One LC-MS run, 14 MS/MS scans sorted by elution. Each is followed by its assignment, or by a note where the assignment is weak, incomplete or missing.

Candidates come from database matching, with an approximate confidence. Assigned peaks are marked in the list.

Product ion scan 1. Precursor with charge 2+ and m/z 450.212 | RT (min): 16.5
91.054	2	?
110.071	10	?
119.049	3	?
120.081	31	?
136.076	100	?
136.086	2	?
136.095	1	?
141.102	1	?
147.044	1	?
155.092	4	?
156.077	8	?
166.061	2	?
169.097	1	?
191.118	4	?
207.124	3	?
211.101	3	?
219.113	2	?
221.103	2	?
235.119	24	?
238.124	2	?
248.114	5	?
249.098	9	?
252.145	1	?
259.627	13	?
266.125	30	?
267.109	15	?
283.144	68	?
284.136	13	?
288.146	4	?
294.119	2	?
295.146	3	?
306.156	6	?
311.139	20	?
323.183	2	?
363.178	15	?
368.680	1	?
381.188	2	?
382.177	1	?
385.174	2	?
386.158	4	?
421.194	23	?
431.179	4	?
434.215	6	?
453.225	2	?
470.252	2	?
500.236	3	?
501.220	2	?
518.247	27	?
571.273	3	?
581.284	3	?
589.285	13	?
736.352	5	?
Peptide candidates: no confident match
Measured neutral mass: 898.409 Da

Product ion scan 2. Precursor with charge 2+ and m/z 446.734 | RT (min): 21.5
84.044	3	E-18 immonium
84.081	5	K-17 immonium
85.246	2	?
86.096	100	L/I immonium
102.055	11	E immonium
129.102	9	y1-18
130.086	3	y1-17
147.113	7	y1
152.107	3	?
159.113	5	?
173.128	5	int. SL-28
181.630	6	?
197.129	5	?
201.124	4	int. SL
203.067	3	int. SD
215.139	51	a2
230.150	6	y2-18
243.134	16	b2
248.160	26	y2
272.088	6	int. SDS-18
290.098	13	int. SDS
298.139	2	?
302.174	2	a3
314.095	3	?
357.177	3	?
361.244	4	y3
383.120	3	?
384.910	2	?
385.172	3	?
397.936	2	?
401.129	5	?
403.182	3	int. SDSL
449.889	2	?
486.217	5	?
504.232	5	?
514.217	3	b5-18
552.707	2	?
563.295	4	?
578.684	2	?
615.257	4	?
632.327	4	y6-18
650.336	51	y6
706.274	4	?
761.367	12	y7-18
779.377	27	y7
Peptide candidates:
1. LESDSLTK (prob. 95%)
Explained intensity: 84% | Measured neutral mass: 891.453 Da

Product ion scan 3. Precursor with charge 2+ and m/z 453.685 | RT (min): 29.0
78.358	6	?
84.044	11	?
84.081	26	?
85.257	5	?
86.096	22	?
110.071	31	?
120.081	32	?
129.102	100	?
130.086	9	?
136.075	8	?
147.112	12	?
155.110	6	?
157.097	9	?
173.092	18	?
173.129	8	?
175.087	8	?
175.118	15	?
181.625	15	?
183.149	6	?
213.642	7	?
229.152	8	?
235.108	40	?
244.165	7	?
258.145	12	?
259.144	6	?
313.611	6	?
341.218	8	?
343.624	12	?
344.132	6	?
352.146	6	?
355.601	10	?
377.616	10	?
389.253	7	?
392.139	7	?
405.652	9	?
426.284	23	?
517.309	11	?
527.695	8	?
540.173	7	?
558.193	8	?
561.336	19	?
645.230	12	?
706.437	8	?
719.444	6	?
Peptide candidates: not identified
Measured neutral mass: 905.355 Da

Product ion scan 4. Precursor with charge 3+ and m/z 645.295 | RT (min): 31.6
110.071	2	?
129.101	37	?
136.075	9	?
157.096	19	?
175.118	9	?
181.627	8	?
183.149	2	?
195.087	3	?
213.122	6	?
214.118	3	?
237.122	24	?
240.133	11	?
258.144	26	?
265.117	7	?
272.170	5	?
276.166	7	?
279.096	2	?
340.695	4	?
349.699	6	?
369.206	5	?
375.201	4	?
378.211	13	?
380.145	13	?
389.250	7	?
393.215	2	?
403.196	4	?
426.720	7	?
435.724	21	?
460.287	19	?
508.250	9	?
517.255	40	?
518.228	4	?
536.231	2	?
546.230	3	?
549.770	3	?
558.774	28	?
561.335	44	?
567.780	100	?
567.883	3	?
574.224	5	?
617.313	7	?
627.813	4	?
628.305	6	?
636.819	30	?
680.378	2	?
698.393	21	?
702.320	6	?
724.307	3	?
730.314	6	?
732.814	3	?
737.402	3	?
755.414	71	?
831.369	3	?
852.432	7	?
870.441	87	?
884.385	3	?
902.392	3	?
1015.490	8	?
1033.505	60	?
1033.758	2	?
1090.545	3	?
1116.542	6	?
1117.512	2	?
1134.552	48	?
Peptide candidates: not identified
Measured neutral mass: 1932.863 Da

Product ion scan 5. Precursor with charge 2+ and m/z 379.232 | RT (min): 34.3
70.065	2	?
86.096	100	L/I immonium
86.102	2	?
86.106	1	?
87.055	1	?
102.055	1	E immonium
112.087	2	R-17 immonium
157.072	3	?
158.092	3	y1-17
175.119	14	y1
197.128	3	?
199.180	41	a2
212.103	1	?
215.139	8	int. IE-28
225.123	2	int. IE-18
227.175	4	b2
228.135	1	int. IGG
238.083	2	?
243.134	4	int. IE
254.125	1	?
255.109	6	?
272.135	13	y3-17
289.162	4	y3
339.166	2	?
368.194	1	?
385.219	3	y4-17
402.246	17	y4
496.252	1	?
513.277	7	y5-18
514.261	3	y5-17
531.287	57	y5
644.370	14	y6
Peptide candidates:
1. IIEIGGR (prob. 85%)
2. IIEGVAR (prob. 5%)
More than one peptide fits the precursor and some of the fragments.
Explained intensity: 92% | Measured neutral mass: 756.449 Da

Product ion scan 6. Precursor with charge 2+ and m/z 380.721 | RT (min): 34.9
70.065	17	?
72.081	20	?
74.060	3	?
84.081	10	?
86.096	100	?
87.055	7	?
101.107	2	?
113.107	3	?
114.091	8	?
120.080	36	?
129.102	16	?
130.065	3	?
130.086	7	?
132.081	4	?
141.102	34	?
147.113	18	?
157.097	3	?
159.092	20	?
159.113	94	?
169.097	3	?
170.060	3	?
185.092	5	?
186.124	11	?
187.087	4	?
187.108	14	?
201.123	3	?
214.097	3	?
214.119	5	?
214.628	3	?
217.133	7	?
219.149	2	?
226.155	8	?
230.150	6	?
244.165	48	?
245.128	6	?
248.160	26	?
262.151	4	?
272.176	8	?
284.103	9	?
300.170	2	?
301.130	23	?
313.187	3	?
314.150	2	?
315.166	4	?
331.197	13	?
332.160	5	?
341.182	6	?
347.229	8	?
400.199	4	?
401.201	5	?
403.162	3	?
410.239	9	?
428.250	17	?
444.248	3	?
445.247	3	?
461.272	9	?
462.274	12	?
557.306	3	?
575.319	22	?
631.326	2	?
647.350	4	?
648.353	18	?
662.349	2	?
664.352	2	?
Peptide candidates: unassigned
Measured neutral mass: 759.427 Da

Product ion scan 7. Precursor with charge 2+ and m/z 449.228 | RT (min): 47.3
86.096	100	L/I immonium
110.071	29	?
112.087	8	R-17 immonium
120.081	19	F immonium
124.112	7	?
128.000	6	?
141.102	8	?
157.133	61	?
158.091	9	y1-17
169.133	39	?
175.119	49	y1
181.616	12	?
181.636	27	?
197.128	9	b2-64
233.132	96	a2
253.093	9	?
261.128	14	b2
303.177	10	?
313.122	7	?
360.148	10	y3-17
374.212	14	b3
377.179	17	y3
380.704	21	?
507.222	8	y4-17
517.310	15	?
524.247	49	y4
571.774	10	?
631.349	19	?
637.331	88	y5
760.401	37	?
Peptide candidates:
1. M(+15.99)ILFSDR (prob. 75%)
2. none of these (prob. 25%)
Measured neutral mass: 896.441 Da

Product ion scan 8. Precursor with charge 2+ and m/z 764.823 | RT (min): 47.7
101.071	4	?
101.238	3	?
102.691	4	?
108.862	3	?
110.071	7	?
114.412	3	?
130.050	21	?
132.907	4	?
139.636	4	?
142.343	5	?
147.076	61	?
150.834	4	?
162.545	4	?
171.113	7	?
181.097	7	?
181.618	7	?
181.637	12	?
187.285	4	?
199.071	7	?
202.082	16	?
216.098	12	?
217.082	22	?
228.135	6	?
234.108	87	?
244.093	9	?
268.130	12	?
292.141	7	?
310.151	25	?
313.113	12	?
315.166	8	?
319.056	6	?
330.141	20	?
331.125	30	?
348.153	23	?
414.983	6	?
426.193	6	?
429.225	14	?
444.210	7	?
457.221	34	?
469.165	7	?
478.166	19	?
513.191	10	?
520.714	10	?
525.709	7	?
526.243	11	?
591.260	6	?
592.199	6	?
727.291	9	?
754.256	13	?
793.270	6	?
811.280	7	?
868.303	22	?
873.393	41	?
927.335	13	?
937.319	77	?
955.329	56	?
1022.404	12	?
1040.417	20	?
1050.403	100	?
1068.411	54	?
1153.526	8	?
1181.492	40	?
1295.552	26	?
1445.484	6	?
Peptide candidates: unassigned
Measured neutral mass: 1527.631 Da

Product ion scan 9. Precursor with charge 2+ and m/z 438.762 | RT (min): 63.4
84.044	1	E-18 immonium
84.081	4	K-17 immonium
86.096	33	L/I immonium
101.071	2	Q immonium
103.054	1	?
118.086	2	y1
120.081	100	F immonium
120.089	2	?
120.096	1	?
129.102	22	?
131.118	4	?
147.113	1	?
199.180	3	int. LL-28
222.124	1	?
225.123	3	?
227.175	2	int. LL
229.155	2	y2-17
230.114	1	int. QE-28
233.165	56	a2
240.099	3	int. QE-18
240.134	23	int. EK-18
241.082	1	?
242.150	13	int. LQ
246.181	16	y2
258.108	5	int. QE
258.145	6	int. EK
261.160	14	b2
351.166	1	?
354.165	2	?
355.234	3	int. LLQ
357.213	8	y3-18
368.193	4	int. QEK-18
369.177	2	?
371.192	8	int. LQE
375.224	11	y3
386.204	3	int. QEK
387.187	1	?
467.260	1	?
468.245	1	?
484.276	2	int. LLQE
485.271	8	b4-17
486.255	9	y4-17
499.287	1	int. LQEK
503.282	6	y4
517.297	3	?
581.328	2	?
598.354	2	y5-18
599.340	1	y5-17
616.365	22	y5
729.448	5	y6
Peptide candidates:
1. FLLQEKV (prob. 90%)
Explained intensity: 89% | Measured neutral mass: 875.509 Da

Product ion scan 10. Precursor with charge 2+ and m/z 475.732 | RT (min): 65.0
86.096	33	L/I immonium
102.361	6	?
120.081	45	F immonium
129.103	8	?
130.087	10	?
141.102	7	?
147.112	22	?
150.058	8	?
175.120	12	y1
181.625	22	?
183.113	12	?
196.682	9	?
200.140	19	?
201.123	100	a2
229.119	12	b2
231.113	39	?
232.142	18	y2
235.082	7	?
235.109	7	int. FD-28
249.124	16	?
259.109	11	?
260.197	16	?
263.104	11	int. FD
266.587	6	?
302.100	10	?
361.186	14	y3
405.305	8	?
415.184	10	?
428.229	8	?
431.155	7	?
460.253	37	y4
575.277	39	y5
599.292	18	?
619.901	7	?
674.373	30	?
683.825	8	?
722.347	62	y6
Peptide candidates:
1. DIFDVEGR (prob. 95%)
Explained intensity: 55% | Measured neutral mass: 949.449 Da

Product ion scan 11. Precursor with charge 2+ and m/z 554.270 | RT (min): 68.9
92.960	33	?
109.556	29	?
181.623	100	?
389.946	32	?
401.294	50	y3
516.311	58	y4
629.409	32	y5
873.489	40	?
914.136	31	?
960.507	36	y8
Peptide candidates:
1. M(+15.99)SDELDLLR (prob. 90%)
Explained intensity: 40% | Measured neutral mass: 1106.525 Da

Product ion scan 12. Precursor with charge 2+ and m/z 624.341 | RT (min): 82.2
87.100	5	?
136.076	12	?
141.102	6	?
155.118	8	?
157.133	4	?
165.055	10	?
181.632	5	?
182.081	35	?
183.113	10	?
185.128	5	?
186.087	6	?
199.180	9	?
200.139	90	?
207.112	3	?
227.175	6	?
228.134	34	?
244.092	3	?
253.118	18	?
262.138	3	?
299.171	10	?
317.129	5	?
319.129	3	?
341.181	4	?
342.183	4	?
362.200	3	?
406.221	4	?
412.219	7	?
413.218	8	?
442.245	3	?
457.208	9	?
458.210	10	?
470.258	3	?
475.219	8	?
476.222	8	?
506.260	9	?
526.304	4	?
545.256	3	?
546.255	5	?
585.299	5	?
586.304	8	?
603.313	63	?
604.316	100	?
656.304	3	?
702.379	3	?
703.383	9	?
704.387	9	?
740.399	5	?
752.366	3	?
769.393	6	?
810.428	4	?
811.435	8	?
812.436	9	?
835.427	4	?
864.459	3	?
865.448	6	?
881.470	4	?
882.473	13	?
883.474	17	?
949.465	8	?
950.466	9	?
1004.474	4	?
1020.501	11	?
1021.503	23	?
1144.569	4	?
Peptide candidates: unidentified
Measured neutral mass: 1246.667 Da

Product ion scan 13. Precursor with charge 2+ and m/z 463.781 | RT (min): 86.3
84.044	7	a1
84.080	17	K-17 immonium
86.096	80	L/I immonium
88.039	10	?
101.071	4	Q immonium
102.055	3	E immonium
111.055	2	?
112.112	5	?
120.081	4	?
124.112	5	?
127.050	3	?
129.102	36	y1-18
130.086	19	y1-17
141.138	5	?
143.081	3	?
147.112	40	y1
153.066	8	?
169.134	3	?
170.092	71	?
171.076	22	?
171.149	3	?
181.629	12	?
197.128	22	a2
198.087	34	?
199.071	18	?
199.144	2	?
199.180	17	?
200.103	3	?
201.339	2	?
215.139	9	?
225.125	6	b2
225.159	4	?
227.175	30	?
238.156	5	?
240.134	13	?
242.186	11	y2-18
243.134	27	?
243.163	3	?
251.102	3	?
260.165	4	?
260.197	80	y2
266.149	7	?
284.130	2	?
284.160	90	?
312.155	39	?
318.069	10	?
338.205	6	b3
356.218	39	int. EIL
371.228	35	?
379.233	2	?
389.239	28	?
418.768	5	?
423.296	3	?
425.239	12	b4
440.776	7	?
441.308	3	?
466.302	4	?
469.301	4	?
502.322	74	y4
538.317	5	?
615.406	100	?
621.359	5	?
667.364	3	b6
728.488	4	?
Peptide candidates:
1. (-17.03)-QLLSEILK (prob. 35%)
2. (-17.03)-QLLSIELK (prob. 15%)
3. none of these (prob. 50%)
The order of two neighbouring residues is in doubt.
Measured neutral mass: 925.547 Da

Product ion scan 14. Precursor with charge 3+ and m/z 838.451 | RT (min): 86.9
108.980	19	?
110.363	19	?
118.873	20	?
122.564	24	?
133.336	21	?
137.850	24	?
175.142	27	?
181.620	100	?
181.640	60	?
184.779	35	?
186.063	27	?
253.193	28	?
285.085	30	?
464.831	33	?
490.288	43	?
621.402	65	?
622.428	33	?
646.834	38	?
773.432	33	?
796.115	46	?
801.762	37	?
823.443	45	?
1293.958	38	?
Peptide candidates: no confident match
Measured neutral mass: 2512.331 Da

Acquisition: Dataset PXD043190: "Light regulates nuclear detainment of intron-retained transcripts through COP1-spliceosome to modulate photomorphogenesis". Sample organism: Arabidopsis thaliana. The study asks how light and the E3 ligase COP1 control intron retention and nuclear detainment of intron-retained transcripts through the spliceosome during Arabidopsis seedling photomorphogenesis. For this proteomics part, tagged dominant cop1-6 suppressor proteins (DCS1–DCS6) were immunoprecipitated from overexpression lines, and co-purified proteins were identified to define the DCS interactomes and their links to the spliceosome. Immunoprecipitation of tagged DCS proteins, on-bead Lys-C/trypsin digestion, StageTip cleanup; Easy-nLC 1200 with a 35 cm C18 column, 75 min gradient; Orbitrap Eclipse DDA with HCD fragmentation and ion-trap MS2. Sample conditions: genotype: DCS1 overexpression (YFP tag); treatment: immunoprecipitation bait DCS1 (YFP tag). The digestion used trypsin. The technique used to fragment the peptides was HCD.